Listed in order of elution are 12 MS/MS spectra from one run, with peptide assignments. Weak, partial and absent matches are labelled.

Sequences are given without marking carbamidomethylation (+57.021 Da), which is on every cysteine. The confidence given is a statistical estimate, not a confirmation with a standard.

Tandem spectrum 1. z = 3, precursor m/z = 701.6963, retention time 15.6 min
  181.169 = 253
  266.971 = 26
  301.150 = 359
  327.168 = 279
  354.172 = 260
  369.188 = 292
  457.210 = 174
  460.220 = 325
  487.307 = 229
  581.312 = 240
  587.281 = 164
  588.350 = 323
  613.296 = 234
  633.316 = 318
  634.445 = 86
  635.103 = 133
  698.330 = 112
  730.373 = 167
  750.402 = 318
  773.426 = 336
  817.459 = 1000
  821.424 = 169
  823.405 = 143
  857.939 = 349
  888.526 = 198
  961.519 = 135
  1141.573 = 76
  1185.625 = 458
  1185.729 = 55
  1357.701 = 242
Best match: STVTGSAAAATPEAASAATPSKR (highly likely, 90%)
Chemical formula: C86H147N27O34
Error: +3.2 ppm
Protein's organism: Chlamydomonas reinhardtii
Ion assignments:
817.46	y8
1185.63	y12
301.15	int(SAAA)
857.94	y19^2
588.35	y5
750.40	y16^2
1357.70	y14
487.31	y4

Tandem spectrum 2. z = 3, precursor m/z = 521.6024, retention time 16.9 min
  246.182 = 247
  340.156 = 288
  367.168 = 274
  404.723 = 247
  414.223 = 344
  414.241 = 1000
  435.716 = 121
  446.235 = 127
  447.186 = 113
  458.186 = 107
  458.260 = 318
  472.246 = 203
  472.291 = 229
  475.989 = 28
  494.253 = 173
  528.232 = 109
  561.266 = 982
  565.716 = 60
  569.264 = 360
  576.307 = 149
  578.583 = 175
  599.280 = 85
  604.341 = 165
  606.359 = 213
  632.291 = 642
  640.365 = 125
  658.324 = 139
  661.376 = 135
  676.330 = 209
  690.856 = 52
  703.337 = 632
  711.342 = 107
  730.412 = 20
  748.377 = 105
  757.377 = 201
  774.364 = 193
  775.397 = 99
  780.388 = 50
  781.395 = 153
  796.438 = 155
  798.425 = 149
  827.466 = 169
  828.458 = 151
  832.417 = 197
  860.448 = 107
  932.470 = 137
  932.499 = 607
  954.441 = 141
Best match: YGKPETLAAADEAAR (highly likely, 90%)
Chemical formula: C67H107N19O24
Error: +7.5 ppm
Protein's organism: Chlamydomonas reinhardtii
Ion assignments:
561.27	y5
632.29	y6
703.34	y7
676.33	b6
774.36	y8
658.32	b6-18
446.24	b4
435.72	y9-17^2
860.45	b8
599.28	y12-17^2

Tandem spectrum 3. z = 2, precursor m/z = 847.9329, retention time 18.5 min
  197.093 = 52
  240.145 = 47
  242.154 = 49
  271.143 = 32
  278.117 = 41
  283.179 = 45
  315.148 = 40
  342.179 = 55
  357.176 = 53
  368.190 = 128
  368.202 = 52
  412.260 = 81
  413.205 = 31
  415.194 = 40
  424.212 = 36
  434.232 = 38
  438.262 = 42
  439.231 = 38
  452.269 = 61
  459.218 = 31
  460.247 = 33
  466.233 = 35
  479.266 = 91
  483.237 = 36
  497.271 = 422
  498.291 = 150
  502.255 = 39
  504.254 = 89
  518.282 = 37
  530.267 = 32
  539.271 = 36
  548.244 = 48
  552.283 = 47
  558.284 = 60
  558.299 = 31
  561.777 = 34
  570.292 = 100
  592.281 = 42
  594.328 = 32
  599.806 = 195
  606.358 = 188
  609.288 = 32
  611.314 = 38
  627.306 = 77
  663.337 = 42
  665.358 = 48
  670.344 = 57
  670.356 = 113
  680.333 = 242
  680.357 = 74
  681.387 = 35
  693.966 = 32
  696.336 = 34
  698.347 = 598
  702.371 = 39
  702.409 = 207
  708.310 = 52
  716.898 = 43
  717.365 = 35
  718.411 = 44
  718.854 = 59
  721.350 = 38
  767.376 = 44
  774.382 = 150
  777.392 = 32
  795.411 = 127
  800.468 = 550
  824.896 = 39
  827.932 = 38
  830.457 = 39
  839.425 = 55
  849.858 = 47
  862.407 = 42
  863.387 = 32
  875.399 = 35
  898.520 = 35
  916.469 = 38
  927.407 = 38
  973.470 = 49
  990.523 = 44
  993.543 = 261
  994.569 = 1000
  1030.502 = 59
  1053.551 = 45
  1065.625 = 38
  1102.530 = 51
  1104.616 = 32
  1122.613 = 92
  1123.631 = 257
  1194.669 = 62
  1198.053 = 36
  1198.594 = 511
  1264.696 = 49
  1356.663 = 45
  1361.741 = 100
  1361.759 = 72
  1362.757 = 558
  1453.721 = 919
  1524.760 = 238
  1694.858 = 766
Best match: GLAPSAPAGGAAGGGVAGGSGR (almost certain, 99%)
Chemical formula: C69H115N25O25
Error: +1.0 ppm
Protein's organism: Chlamydomonas reinhardtii
Ion assignments:
1453.72	y19
1694.86	precursor
1198.59	y16
497.27	b6
1524.76	y20
599.81	y16^2
774.38	y10
479.27	b6-18
504.25	y6
718.85	y19-17^2
1030.50	y14
839.43	precursor-17^2
242.15	b3
973.47	y13
665.36	b8
1356.66	y18
916.47	y12
717.37	y9
271.14	int(GGGV)
594.33	b7

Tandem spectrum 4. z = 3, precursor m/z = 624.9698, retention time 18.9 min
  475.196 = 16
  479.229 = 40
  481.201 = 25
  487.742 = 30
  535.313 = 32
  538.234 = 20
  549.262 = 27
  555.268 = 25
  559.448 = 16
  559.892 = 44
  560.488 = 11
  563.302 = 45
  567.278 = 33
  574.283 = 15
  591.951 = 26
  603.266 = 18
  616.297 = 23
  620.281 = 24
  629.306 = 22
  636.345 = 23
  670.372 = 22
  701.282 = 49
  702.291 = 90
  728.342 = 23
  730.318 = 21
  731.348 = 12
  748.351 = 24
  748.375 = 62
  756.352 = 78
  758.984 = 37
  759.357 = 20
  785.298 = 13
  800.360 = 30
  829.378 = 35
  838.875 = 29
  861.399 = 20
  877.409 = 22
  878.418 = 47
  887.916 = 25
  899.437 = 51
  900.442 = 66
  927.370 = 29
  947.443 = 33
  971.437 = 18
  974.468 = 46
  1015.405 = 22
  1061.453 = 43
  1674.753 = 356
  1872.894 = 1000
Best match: VVYGHLDDPENAEMKR (highly likely, 90%)
Chemical formula: C80H125N23O27S
Error: +2.1 ppm
Protein's organism: Chlamydomonas reinhardtii
Ion assignments:
1872.89	precursor
1674.75	y14
756.35	y13^2
748.38	y6
899.44	b8
878.42	y15-18^2
974.47	y8
563.30	y4
479.23	y8-17^2
829.38	y14-17^2
487.74	y8^2
481.20	int(HLDD)
620.28	b11^2
877.41	y7
731.35	y6-17

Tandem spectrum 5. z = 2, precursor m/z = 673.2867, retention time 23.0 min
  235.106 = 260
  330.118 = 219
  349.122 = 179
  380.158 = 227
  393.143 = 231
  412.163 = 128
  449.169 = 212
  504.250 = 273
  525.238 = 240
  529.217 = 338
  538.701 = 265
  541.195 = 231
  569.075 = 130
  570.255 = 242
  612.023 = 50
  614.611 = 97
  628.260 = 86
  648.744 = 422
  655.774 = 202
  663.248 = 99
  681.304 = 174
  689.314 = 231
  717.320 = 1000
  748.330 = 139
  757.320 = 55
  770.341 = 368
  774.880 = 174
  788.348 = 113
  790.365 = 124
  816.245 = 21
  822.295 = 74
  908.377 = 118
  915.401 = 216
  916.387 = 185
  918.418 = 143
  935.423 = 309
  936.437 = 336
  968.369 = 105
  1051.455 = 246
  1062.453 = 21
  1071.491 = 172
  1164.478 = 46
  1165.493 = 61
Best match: AAGGSSTGGAAFDNY (highly likely, 90%)
Chemical formula: C56H80N16O23
Error: +0.5 ppm
Protein's organism: Chlamydomonas reinhardtii
Ion assignments:
717.32	b10
770.34	b11-18
935.42	b12
393.14	y3-18
541.20	y4-17
915.40	y9
788.35	b11
628.26	b9-18
757.32	y7
1164.48	b14

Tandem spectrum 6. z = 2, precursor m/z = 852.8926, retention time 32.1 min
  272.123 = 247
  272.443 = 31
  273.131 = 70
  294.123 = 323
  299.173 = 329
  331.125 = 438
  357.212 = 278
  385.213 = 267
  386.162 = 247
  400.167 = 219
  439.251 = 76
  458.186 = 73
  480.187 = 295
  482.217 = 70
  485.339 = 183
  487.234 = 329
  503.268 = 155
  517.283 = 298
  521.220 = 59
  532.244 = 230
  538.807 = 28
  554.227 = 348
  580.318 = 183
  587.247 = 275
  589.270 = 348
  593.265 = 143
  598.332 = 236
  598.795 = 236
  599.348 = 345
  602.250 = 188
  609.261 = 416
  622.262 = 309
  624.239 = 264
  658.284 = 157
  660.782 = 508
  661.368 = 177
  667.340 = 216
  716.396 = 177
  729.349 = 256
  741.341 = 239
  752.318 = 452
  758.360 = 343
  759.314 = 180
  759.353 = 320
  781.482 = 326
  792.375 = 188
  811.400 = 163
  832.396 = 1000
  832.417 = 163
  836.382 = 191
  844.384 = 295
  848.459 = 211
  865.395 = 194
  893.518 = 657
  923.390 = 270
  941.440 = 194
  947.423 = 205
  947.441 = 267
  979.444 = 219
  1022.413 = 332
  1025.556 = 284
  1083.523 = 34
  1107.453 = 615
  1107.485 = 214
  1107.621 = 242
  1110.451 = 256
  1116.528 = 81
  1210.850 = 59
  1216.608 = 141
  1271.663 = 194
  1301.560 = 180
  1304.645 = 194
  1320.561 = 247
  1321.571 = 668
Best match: AEAINVCDPLTEGCR (almost certain, 99%)
Chemical formula: C68H113N21O26S2
Error: +5.8 ppm
Protein's organism: Chlamydomonas reinhardtii
Ion assignments:
832.40	y7
1107.45	y9
660.78	y11^2
554.23	y9^2
758.36	b7
299.17	int(AIN)
487.23	int(INVC)
622.26	y5
844.38	precursor-17^2
357.21	a4
385.21	b4
272.12	b3
1320.56	y11
947.42	y8
580.32	b6-18
658.28	int(PLTEGC)
482.22	b5-17
521.22	y4
1083.52	b10

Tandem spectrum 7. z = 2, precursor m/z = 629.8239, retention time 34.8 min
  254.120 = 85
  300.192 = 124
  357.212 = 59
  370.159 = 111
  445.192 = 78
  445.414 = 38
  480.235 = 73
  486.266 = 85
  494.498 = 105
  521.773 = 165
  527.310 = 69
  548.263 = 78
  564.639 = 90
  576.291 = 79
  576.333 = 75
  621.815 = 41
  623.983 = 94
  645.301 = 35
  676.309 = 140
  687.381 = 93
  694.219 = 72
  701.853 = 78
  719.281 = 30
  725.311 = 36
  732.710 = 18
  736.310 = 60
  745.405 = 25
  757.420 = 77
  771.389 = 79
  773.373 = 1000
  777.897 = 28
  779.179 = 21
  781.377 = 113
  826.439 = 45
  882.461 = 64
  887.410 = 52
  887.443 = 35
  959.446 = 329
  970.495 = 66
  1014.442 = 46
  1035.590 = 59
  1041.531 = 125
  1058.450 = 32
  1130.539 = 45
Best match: SLVWPGAVCGGR (highly likely, 90%)
Chemical formula: C55H87N17O15S
Error: +3.5 ppm
Protein's organism: Chlamydomonas reinhardtii
Ion assignments:
773.37	y8
959.45	y9
676.31	y7
300.19	b3
486.27	b4
548.26	y5
480.24	y9^2
970.50	b9

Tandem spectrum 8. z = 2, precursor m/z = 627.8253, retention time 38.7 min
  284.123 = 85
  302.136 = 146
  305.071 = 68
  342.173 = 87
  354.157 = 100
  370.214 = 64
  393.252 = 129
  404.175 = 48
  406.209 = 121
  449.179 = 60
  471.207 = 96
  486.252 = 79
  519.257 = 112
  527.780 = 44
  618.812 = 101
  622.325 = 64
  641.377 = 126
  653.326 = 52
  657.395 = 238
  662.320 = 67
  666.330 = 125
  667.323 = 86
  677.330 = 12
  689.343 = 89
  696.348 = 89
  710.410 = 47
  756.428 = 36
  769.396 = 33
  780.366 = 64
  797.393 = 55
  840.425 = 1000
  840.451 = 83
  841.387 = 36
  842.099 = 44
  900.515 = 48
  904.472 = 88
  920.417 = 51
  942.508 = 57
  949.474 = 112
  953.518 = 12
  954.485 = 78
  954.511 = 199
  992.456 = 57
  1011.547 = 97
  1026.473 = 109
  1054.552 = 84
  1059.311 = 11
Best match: AETIAFNDFVK (almost certain, 99%)
Chemical formula: C58H87N13O18
Error: +5.5 ppm
Protein's organism: Chlamydomonas reinhardtii
Ion assignments:
840.43	y7
302.14	b3
393.25	y3
618.81	precursor-18^2
284.12	b3-18
1054.55	y9
486.25	b5
622.33	y5
527.78	y9^2
769.40	y6
953.52	y8

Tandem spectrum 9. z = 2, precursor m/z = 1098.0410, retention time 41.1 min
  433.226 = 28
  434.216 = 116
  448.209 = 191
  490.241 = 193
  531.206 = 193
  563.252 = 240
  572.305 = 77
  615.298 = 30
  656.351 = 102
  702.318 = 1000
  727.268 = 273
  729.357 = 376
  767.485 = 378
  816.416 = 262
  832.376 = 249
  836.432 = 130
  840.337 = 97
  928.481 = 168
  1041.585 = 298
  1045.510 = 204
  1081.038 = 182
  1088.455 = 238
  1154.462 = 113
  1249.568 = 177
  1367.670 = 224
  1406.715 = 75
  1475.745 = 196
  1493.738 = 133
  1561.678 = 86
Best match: AQDLSFTSCSGILLPDGGSGGR (about even, 60%)
Ion assignments:
702.32	y8
1041.59	y11
832.38	b8-18
1475.75	b14-18
490.24	y6
1249.57	b12-18
928.48	y10
1493.74	b14
1154.46	b11

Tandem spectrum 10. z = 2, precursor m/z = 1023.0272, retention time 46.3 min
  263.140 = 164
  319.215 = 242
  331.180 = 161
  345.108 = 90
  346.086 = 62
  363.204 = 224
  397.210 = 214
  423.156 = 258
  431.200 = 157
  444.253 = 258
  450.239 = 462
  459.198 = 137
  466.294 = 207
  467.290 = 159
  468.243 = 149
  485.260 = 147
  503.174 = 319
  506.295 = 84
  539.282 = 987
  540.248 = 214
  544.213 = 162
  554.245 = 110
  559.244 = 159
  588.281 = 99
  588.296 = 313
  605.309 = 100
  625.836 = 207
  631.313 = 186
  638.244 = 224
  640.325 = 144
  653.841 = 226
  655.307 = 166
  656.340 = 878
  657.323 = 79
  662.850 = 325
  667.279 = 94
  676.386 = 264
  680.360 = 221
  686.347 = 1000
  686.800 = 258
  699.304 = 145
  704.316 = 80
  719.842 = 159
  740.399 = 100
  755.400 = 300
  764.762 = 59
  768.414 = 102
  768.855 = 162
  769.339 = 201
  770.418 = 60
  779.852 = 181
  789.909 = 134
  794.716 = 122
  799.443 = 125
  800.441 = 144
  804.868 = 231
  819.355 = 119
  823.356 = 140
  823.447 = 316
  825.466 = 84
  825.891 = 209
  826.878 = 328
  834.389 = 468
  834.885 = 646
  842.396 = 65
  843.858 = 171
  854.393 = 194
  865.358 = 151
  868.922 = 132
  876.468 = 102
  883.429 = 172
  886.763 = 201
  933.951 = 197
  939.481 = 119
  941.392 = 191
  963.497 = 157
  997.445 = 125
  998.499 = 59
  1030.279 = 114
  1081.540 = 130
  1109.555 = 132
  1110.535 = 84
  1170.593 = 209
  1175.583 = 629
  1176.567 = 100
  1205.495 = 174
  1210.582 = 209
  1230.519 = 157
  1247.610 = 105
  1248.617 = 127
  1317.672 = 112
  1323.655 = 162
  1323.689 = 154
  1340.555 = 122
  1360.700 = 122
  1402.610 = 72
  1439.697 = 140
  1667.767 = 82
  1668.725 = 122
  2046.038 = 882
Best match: [-17.0265]-QALTAAFLAPDAHVPDTPAR (almost certain, 99%)
Chemical formula: C92H141N25O28
Error: +1.0 ppm
Protein's organism: Chlamydomonas reinhardtii
Ion assignments:
686.35	b7
539.28	b6
656.34	y6
1175.58	y11
450.24	b5-18
588.30	y11^2
755.40	y7
444.25	y4
680.36	y13^2
397.21	b4
963.50	y9
468.24	b5
799.44	b8

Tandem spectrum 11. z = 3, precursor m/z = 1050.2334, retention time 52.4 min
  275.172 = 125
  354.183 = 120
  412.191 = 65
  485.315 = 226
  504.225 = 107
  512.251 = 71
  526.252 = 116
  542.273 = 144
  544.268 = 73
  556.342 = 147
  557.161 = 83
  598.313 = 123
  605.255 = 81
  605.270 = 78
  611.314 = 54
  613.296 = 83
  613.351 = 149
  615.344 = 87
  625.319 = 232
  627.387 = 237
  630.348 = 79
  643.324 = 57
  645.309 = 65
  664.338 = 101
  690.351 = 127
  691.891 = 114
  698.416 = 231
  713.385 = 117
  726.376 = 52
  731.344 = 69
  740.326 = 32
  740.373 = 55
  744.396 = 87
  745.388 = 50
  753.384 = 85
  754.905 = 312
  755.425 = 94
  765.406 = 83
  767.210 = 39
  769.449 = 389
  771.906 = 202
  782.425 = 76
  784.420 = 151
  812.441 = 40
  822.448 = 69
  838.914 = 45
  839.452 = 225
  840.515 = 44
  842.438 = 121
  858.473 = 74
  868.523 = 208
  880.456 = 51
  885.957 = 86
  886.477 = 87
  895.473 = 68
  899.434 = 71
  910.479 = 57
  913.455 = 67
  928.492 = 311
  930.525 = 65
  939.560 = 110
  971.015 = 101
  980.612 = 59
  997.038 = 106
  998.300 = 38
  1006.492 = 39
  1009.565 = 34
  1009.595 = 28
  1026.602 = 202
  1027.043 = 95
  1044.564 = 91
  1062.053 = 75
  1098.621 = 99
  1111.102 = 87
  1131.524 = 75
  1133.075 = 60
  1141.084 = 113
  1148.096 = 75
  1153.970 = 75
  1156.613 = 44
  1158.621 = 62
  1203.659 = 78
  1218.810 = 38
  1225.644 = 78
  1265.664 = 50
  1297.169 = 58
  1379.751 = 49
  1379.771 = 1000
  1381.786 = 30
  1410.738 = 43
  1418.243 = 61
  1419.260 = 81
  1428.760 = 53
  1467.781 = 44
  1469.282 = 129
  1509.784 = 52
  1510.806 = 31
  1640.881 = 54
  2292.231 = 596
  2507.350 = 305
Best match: TIVDDVTIAVEKAEGVEPGQASAVAAAAPLGAK (almost certain, 99%)
Chemical formula: C137H230N36O48
Error: +3.8 ppm
Protein's organism: Chlamydomonas reinhardtii
Ion assignments:
1379.77	y16
2292.23	y25
769.45	y9
754.91	y17^2
928.49	b9
627.39	y7
625.32	b6-18
698.42	y8
485.32	y5
839.45	b8-18
868.52	y10
1026.60	y12
613.35	y14^2
556.34	y6
275.17	y3
526.25	b5-18
1141.08	b23^2
939.56	y11
997.04	y22^2
1044.56	precursor-17^3
1111.10	y24^2
1062.05	b21^2
544.27	b5
512.25	int(PGQASA)
1418.24	y30^2
1297.17	b27^2
643.32	b6
910.48	b9-18
1640.88	b16
1428.76	b30-18^2
726.38	b7-18
1265.66	y15-17
1156.61	b11
1467.78	y31^2
812.44	b16-17^2
1009.57	b10-18

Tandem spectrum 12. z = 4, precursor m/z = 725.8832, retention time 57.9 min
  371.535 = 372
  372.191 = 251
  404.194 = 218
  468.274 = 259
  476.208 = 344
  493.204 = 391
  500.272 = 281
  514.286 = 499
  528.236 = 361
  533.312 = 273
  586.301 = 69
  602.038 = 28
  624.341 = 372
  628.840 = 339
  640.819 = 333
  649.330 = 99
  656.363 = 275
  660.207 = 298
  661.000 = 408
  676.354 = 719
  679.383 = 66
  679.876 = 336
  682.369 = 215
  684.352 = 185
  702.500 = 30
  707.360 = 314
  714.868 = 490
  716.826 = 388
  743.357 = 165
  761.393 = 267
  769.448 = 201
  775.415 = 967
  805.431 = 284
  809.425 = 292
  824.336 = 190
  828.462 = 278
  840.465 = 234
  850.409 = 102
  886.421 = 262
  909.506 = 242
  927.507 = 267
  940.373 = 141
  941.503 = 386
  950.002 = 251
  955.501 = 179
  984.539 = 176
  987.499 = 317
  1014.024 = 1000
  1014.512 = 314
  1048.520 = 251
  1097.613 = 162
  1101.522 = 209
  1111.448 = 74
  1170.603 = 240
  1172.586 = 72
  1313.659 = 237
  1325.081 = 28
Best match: KPTLESLSADELEELKNEVVSEVVDK (highly likely, 90%)
Chemical formula: C125H210N30O48
Error: +4.2 ppm
Protein's organism: Chlamydomonas reinhardtii
Ion assignments:
1014.02	b18^2
775.42	y7
676.35	y6
679.88	y12^2
987.50	y17^2
707.36	b13^2
1014.51	y18-17^2
500.27	int(EELK)
656.36	b6
927.51	b9
372.19	int(KNE)
909.51	b9-18
769.45	b7
586.30	b11^2

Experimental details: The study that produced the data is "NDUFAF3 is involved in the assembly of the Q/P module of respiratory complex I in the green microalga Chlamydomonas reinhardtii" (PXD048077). The sample comes from Chlamydomonas reinhardtii. The study asks how mitochondrial complex I, including the ferredoxin bridge and carbonic anhydrase domain, is assembled in Chlamydomonas reinhardtii, focusing on the assembly factor NDUFAF3. Mitochondria from a strain with C-terminally 3xFLAG-tagged NDUFAF3 were used for anti-FLAG immunoprecipitations, compared with wild-type mitochondria. Protein G immunoprecipitations with or without TYKY antibodies were also run, and interacting proteins were identified by mass spectrometry. Conditions of this sample: material: purified mitochondria; extract: immunoprecipitation eluate. Enzymatic digestion was performed using trypsin. Data were collected on Q Exactive.